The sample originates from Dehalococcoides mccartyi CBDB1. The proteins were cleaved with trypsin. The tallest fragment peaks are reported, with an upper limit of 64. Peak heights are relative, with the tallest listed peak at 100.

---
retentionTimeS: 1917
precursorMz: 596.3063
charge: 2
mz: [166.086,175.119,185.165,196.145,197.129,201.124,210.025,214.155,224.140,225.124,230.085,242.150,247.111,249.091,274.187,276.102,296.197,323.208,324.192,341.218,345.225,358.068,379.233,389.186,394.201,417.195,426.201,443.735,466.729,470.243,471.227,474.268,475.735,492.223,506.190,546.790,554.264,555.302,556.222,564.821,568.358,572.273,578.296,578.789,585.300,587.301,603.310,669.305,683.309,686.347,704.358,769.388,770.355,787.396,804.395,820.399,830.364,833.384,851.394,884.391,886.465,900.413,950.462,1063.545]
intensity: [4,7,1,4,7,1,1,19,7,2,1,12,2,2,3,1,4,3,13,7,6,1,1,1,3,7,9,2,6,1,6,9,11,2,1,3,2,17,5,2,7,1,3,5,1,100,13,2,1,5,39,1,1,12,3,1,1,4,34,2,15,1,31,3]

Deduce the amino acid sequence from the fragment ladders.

The precursor at m/z 596.3063, charge 2+, has a neutral mass of 1190.598 Da.

y series from the C-terminal end, starting value H2O + H+ (19.018):
y1 175.119: +156.101 = R
y2 274.187: +99.068 = V
y3 345.225: +71.038 = A
y4 474.268: +129.043 = E
y5 603.310: +129.042 = E
y6 704.358: +101.048 = T
y7 851.394: +147.036 = M(+15.99)
y8 950.462: +99.068 = V
y9 1063.545: +113.083 = L/I
From the last y ion up to MH+: 128.06 = Q

b series, read from the N-terminus, starting from a proton (1.007):
b2 242.150: +241.143 = tentatively L/I + Q, order unknown
b3 341.218: +99.068 = V

The matching peptide is QLVM[Oxidation]TEEAVR; 1190.597 Da is its calculated mass. These steps cannot tell L from I.

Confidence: 0.99
Marked peaks:
mz,ion
175.119,y1
214.155,a2
224.140,b2-18
225.124,b2-17
242.150,b2
247.111,internal VM[Oxidation]
249.091,internal M[Oxidation]T
274.187,y2
323.208,b3-18
324.192,b3-17
341.218,b3
345.225,y3
394.201,y7-64^2
417.195,y7-18^2
426.201,y7^2
443.735,y8-64^2
466.729,y8-18^2
470.243,b4-18
471.227,b4-17
474.268,y4
475.735,y8^2
572.273,b5-17
585.300,y5-18
587.301,precursor-18^2
603.310,y5
686.347,y6-18
704.358,y6
787.396,y7-64
830.364,b7-17
833.384,y7-18
851.394,y7
886.465,y8-64
900.413,b8-18
950.462,y8
1063.545,y9